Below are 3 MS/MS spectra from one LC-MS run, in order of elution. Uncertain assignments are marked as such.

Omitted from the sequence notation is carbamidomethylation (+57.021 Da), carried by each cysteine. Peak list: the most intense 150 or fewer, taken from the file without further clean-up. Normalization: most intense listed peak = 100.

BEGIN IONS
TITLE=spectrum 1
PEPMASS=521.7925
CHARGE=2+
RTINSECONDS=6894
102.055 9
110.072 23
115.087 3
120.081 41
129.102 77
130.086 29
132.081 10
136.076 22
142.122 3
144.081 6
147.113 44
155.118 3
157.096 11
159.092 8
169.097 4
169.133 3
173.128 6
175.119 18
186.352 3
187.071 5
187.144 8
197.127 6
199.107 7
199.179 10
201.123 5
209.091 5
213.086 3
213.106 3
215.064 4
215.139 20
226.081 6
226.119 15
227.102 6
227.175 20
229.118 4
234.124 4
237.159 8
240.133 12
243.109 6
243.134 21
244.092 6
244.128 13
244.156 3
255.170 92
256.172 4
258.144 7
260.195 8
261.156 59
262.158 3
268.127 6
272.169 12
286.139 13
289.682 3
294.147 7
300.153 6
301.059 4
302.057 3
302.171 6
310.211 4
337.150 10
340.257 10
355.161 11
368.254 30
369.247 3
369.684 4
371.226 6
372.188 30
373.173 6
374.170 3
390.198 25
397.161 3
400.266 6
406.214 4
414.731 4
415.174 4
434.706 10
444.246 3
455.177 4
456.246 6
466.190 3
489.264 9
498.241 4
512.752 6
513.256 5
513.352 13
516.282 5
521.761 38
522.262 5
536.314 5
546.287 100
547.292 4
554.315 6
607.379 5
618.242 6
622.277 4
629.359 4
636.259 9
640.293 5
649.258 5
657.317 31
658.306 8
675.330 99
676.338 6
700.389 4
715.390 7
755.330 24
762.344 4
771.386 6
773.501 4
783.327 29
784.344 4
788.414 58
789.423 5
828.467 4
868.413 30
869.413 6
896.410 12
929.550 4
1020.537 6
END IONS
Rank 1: (+27.99)-LLLEGVENK
Conf.: 0.90
Alternatives: -
Interpreted peaks: {"546.29": "y5", "675.33": "y6", "255.17": "b2", "129.10": "y1-H2O", "261.16": "y2", "788.41": "y7", "147.11": "y1", "657.32": "y6-H2O", "368.25": "b3", "372.19": "y3-H2O", "130.09": "y1-NH3", "390.20": "y3", "243.13": "int. LE", "227.18": "a2", "215.14": "int. LE-CO", "286.14": "int. EGV", "244.13": "y2-NH3", "157.10": "int. GV", "340.26": "a3", "489.26": "y4", "102.06": "immonium E", "237.16": "b2-H2O", "658.31": "y6-NH3", "268.13": "int. EGV-H2O", "244.09": "int. EN", "373.17": "y3-NH3", "771.39": "y7-NH3", "676.34": "y6 iso1", "300.15": "int. LEG", "226.08": "int. EN-H2O", "554.32": "b5", "201.12": "int. VE-CO", "789.42": "y7 iso1", "187.07": "int. EG", "547.29": "y5 iso1", "229.12": "int. VE", "256.17": "b2 iso1", "262.16": "y2 iso1"}

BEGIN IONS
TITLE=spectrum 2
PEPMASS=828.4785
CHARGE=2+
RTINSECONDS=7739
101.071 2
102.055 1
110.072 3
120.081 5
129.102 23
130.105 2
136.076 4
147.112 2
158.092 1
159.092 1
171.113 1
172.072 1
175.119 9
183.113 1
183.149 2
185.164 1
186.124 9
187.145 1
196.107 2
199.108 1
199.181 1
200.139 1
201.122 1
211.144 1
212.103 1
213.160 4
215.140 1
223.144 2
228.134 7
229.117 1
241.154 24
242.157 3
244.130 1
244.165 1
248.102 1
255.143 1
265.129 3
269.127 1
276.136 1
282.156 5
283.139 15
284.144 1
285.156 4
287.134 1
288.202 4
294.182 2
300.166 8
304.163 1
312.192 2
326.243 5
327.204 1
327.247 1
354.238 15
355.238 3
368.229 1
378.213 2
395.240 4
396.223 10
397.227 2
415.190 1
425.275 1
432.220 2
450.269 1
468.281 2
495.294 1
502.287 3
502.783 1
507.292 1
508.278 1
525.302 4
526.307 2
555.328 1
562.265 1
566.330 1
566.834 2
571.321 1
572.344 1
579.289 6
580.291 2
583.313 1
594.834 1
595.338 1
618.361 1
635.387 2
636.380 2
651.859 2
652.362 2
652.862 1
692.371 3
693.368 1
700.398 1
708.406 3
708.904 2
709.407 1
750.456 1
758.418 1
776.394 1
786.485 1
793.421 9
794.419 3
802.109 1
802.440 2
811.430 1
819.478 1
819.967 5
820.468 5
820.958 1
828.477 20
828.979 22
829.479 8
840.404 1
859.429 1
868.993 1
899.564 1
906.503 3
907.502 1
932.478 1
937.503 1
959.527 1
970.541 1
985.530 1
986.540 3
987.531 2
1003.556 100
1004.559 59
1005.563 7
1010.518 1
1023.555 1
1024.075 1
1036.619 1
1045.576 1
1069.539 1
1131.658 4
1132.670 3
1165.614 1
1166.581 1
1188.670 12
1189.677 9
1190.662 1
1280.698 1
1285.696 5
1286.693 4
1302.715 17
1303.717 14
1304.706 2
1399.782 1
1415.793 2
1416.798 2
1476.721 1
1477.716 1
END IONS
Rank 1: (+27.99)-LVINGKPITIFQER
Conf.: 0.90
Alternatives: -
Interpreted peaks: {"1003.56": "y8", "1004.56": "y8 iso1", "241.15": "b2", "828.98": "precursor²⁺ iso1", "828.48": "precursor²⁺", "1302.72": "y11", "354.24": "b3", "1303.72": "y11 iso1", "1188.67": "y10", "1189.68": "y10 iso1", "175.12": "y1", "186.12": "int. GK", "793.42": "y6", "300.17": "int. NGK", "829.48": "precursor²⁺ iso2", "1005.56": "y8 iso2", "228.13": "int. IN", "579.29": "y4", "326.24": "a3", "820.47": "precursor-NH3²⁺ iso1", "120.08": "immonium F", "1285.70": "y11-NH3", "819.97": "precursor-NH3²⁺", "213.16": "a2", "525.30": "b5", "285.16": "int. ING", "1131.66": "y9", "1286.69": "y11-NH3 iso1", "692.37": "y5", "794.42": "y6 iso1", "242.16": "b2 iso1", "986.54": "y8-NH3", "708.41": "y12²⁺", "502.29": "y8²⁺", "906.50": "y7", "1132.67": "y9 iso1", "355.24": "b3 iso1", "708.90": "y12²⁺ iso1", "1416.80": "y12 iso1", "183.15": "int. PI-CO", "1415.79": "y12", "652.36": "y11²⁺ iso1", "101.07": "immonium Q", "294.18": "int. PIT-H2O", "312.19": "int. PIT", "580.29": "y4 iso1", "468.28": "b4", "651.86": "y11²⁺", "432.22": "y3", "635.39": "b6-H2O", "223.14": "b2-H2O", "526.31": "b5 iso1", "211.14": "int. PI", "566.33": "y9²⁺", "819.48": "precursor-H2O²⁺", "102.06": "immonium E", "425.28": "int. PITI", "562.27": "y4-NH3", "172.07": "int. NG", "304.16": "y2", "327.25": "a3 iso1", "450.27": "b4-H2O", "594.83": "y10²⁺", "907.50": "y7 iso1", "508.28": "b5-NH3", "652.86": "y11²⁺ iso2", "327.20": "int. VIN", "415.19": "y3-NH3", "158.09": "y1-NH3", "595.34": "y10²⁺ iso1", "700.40": "int. PITIFQ", "287.13": "y2-NH3", "750.46": "b7", "709.41": "y12²⁺ iso2", "200.14": "int. IN-CO", "693.37": "y5 iso1", "187.15": "int. IT-CO", "776.39": "y6-NH3", "276.14": "int. FQ", "572.34": "int. PITIF", "215.14": "int. IT", "507.29": "b5-H2O"}

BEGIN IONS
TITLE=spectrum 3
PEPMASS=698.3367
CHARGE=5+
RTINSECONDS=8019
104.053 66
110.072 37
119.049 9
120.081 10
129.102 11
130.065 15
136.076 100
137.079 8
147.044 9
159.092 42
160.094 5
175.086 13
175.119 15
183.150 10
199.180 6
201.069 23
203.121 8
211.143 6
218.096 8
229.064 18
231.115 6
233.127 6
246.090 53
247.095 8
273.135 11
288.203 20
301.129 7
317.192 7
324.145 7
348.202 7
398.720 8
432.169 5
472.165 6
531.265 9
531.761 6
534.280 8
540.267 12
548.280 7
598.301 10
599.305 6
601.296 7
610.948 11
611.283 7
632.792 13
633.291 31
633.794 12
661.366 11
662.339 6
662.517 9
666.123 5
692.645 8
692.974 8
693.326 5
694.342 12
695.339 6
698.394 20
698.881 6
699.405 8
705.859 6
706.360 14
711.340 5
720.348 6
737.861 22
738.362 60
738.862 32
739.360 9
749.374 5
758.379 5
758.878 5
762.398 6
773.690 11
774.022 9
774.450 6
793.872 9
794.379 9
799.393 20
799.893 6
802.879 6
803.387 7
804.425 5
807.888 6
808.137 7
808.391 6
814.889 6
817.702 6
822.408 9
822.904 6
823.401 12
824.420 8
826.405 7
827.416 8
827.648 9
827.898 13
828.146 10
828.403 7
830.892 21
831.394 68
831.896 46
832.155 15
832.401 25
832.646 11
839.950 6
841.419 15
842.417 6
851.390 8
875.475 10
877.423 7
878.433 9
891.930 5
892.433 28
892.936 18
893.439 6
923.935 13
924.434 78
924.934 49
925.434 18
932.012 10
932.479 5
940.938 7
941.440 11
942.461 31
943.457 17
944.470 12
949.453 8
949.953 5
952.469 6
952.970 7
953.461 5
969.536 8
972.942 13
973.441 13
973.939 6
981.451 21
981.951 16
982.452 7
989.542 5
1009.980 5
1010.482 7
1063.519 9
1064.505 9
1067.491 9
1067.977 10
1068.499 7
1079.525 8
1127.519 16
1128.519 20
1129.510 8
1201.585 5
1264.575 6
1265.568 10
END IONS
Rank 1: YPIE(+14.02)HGIITNW(+15.99)DDMEKIWHHTFYNELR
Conf.: 0.20
Alternatives: YP(+15.99)IE(+14.02)HGIITNWDDMEKIWHHTFYNELR (prob. 0.15)
Interpreted peaks, taking the likeliest candidate: {"136.08": "immonium Y", "104.05": "immonium M", "159.09": "immonium W", "110.07": "immonium H", "942.46": "y7", "288.20": "y2", "943.46": "y7 iso1", "175.12": "y1", "841.42": "y6", "823.40": "y6-H2O", "694.34": "y5", "540.27": "y8²⁺", "661.37": "int. PIE(+14.02)HGI", "120.08": "immonium F", "1067.49": "y16²⁺", "531.27": "y8-H2O²⁺", "878.43": "y13-NH3²⁺", "137.08": "immonium Y iso1", "1079.53": "y8", "824.42": "b7", "1010.48": "y15²⁺ iso1", "952.97": "y14²⁺ iso1", "548.28": "int. PIE(+14.02)HG", "842.42": "y6 iso1", "233.13": "a2", "531.76": "y8-H2O²⁺ iso1", "952.47": "y14²⁺", "749.37": "y11-H2O²⁺", "711.34": "b6", "758.38": "y11²⁺", "758.88": "y11²⁺ iso1", "160.09": "immonium W iso1", "693.33": "b6-H2O", "1009.98": "y15²⁺"}

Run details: The origin of the sample is Mus musculus. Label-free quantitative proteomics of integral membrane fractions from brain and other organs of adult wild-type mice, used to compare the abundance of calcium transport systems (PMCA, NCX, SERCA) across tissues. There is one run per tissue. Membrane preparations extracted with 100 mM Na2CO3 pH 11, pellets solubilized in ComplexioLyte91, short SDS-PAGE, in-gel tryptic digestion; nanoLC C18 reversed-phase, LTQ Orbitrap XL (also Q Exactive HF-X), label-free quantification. Conditions of this sample: genotype: wild type; material: skeletal muscle; extract: integral membrane fraction (carbonate-extracted); time: adult. Proteolytic enzyme: trypsin.